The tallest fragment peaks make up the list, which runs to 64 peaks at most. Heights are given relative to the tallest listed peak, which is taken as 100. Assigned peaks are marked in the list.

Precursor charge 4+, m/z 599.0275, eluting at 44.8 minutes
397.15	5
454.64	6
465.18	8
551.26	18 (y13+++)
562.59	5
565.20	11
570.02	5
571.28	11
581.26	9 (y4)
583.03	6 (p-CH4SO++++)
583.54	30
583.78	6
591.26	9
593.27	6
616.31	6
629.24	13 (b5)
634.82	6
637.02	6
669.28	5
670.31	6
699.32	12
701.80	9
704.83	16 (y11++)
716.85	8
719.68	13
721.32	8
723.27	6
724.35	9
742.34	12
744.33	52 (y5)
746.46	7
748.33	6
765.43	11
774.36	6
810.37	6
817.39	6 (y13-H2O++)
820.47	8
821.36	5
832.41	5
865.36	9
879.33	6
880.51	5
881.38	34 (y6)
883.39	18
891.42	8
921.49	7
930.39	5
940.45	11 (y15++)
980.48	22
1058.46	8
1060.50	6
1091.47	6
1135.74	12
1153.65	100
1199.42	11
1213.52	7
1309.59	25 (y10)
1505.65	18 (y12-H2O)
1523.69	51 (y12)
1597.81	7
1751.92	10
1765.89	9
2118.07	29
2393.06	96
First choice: THM(ox)QDLKDVTNNVHYENYR
Posterior probability: 99%
Not ruled out: nothing close
Modifications: oxidation on M3; Calculated monoisotopic mass: 2392.0866 Da; Mass error: -2.4 ppm; Matched intensity: 29%; Bonds covered: 9 of 18; Protein match: Septin-7 (SEPTIN7, Q16181); Location: 292-310; Organism: Homo sapiens; Stretches of unproven order: T1-Q4, T10-V13, E16-R19

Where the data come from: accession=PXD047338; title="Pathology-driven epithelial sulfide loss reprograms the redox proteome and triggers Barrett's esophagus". The sample under study is from Homo sapiens. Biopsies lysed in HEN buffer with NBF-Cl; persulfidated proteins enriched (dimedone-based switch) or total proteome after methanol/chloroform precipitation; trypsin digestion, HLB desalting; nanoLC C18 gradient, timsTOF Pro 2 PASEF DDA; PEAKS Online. Sample details: material: esophageal biopsy. Digestion was done with trypsin. Recorded on timsTOF Pro 2.